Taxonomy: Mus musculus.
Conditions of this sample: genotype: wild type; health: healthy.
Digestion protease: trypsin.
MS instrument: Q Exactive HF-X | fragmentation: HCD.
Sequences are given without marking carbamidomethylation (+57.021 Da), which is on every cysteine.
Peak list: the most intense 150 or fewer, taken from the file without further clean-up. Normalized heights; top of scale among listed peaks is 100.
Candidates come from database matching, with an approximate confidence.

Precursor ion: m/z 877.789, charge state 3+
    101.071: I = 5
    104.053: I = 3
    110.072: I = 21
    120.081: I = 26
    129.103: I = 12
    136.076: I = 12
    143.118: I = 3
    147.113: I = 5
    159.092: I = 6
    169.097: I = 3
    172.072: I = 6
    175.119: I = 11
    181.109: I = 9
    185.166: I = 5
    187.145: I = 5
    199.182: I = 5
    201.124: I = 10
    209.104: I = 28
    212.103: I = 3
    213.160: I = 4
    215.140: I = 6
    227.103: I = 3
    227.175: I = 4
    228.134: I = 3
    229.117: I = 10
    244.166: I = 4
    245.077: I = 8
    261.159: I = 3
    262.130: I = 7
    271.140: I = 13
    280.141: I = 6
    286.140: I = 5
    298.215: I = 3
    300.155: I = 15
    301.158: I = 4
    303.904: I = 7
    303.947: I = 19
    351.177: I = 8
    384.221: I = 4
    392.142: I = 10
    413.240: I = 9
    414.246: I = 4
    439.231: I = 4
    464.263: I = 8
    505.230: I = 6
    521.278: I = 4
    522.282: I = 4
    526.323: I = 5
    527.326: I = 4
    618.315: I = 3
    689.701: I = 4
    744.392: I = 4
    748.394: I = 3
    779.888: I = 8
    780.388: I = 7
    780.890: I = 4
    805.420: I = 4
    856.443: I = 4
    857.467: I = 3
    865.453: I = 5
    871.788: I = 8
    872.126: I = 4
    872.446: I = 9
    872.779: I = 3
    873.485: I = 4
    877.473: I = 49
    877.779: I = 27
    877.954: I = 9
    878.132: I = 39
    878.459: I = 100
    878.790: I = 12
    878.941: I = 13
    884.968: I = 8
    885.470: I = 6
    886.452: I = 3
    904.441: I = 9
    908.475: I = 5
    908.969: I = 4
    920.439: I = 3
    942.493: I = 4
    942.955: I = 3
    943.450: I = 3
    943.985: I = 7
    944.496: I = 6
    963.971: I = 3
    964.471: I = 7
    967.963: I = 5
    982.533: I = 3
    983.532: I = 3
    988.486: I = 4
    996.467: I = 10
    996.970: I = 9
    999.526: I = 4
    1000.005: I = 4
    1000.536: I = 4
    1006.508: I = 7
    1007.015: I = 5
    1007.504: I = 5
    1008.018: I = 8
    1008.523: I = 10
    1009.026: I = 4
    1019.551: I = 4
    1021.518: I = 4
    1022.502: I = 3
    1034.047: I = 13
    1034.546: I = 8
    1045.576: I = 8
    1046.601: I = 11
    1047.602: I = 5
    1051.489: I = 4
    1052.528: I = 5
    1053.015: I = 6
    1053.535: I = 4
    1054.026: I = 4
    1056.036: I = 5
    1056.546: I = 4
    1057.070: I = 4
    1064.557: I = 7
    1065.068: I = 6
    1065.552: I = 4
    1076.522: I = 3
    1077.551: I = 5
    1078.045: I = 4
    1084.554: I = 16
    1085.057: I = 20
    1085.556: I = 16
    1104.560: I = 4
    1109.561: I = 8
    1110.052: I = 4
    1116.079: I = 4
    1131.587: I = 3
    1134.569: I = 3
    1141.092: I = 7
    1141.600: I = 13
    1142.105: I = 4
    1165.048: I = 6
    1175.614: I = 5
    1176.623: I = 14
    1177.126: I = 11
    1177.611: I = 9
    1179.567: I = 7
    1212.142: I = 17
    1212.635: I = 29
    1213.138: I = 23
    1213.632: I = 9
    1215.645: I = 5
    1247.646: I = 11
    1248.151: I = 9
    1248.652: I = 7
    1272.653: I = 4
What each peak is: 175.12: y1; 884.97: y14++; 1006.51: y16++; 1056.04: y17++; 1084.55: y18++; 1141.09: y19++; 1176.62: y20++; 1212.14: y21++; 1247.65: y22++; 209.10: b2; 280.14: b3; 351.18: b4; 464.26: b5; 521.28: b6; 1053.02: b19++; 262.13: b3-H2O; 181.11: a2; 871.79: precursor-H2O+++; 101.07: imm. Q; 104.05: imm. M; 110.07: imm. H; 120.08: imm. F; 136.08: imm. Y; 872.13: precursor-H2O+++ iso1; 885.47: y14++ iso1; 1007.02: y16++ iso1; 1056.55: y17++ iso1; 1085.06: y18++ iso1; 1085.56: y18++ iso2; 1141.60: y19++ iso1; 1142.11: y19++ iso2; 1177.13: y20++ iso1; 1212.64: y21++ iso1; 1213.14: y21++ iso2; 1213.63: y21++ iso3; 1248.15: y22++ iso1; 1248.65: y22++ iso2
Assignment: HAAALGVQDYMLFSEVLMQRPVR [confident]
Modifications: none
Molecular formula: C117H187N33O32S2
Theoretical neutral mass: 2630.3461 Da
Matched intensity: 33%
Backbone bonds with an ion: 10 of 22
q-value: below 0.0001
Protein: Uncharacterized aarF domain-containing protein kinase 5 (Adck5, Q80V03)
Location: 415-437